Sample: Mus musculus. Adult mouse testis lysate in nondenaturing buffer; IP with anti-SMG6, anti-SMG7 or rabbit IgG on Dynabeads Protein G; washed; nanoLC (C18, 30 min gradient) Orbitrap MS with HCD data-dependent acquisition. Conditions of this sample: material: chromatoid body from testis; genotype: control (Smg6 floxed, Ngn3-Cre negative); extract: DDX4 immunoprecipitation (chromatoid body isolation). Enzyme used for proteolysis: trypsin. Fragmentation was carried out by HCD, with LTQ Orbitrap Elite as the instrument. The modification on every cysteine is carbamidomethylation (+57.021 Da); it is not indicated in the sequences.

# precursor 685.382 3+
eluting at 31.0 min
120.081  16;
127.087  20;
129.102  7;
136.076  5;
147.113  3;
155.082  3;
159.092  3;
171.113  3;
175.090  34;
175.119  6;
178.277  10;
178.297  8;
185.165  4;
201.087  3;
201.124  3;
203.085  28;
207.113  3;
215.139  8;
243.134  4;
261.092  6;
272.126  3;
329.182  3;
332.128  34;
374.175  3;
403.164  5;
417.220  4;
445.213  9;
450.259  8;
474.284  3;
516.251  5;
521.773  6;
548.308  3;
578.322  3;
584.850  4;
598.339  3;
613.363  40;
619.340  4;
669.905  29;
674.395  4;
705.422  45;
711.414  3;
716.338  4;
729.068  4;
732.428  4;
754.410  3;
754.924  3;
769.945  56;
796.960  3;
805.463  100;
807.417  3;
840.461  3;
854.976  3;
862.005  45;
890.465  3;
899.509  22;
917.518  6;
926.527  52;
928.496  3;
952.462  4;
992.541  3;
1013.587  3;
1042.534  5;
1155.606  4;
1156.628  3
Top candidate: AMEIAEALGRIPQTVLWR
How sure: strong, 90%
Alternatives: none close
Mods: none
Elemental formula: C92H152N26O25S
Monoisotopic mass: 2053.1143 Da
Stretches of unproven order: A1-M2, P12-Q13, T14-V15, L16-W17
Peak identities:
175.119 → y1+
474.284 → y3+
674.395 → y5+
899.509 → y7+
450.259 → y7++
584.850 → y9++
613.363 → y10++
669.905 → y11++
705.422 → y12++
769.945 → y13++
805.463 → y14++
862.005 → y15++
926.527 → y16++
203.085 → b2+
332.128 → b3+
445.213 → b4+
516.251 → b5+
1042.534 → b10+
521.773 → b10++
917.518 → y16-H2O++
175.090 → a2+
417.220 → a4+
171.113 → internal LG
201.087 → internal AE
201.124 → internal TV
215.139 → internal EI-CO
243.134 → internal EI
261.092 → internal ME
272.126 → internal AEA
329.182 → internal QTV
374.175 → internal MEI
159.092 → Imm-W